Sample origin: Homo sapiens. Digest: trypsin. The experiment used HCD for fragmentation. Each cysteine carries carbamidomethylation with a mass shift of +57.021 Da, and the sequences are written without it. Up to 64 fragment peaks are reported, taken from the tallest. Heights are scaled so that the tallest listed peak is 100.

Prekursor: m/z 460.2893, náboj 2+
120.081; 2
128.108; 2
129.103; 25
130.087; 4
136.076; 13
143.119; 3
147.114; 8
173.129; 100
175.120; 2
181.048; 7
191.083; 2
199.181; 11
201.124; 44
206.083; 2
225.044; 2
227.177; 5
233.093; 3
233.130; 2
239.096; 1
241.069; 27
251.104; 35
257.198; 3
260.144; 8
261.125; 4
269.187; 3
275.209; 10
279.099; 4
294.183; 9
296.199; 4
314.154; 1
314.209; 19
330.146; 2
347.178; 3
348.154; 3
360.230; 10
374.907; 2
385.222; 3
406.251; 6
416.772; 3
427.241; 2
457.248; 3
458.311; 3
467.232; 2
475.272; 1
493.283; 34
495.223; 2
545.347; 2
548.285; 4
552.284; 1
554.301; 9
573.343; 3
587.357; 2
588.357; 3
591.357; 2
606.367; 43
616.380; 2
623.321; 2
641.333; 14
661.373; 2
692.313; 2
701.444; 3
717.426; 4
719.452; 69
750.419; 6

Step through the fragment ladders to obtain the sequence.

The precursor at m/z 460.2893, charge 2+, has a neutral mass of 918.564 Da.

We read the y series from the C-terminus, starting from water plus a proton (19.018):
y1 147.114: +128.096 = K
y2 275.209: +128.095 = K
y3 406.251: +131.042 = M
y4 493.283: +87.032 = S
y5 606.367: +113.084 = L/I
y6 719.452: +113.085 = L/I
What is left from the last y ion to MH+: 200.12 = a gap (could be L/I + S, or T + V, in either order)

From the N-terminus, the b series, with one proton (1.007) as its origin:
b2 201.124: +200.117 = a gap (could be L/I + S, or T + V, in either order)
b3 314.209: +113.085 = L/I

Sequence with mass gaps: {200.117}LLSMKK. L is written for L/I.

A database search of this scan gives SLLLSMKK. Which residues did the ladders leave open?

Gap 200.117 -> SL (200.116)
Calculated mass 918.557 Da; observed 918.564 Da.

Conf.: 0.99
Assignments:
- 147.114: y1
- 275.209: y2
- 406.251: y3
- 493.283: y4
- 606.367: y5
- 719.452: y6
- 360.230: y6(2+)
- 416.772: y7(2+)
- 201.124: b2
- 314.209: b3
- 129.103: y1-H2O
- 130.087: y1-NH3
- 257.198: y2-H2O
- 475.272: y4-H2O
- 588.357: y5-H2O
- 701.444: y6-H2O
- 296.199: b3-H2O
- 173.129: a2
- 199.181: internal LL-CO
- 227.177: internal LL
- 260.144: internal MK
- 347.178: internal SMK